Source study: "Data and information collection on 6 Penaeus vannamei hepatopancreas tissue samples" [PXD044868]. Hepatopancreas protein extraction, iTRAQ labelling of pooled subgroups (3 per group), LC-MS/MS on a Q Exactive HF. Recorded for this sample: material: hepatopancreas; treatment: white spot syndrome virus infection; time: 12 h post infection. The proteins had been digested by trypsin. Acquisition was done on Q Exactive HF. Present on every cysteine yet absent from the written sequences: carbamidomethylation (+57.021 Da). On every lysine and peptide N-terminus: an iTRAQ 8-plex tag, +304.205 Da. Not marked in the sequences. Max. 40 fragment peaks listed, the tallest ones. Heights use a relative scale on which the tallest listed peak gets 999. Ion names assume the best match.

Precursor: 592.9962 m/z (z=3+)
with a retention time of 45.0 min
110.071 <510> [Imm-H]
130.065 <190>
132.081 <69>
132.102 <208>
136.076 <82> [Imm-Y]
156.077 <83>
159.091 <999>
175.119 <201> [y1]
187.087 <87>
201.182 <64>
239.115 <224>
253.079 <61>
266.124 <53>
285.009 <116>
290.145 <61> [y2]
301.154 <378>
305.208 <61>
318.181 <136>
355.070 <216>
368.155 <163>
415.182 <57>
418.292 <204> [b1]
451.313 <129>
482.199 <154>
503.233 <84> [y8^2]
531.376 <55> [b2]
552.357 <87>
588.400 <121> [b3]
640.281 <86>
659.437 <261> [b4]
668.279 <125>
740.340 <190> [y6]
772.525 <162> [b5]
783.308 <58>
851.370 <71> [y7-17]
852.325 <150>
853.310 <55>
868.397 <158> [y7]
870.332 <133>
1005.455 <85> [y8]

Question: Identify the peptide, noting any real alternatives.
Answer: LLGAIHQGYMVDR
Estimated confidence: 99%

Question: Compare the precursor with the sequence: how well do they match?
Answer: The calculated m/z comes out at 592.9959, for an error of +0.5 ppm.

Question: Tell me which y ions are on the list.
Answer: y1, y2, y6, y7 and y8.

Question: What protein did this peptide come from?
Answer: Prophenoloxidase-1 (C7M84_021009, A0A3R7LRU7), residues 353 to 365 (shared; other genes: 4).

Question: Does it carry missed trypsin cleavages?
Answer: No missed cleavages.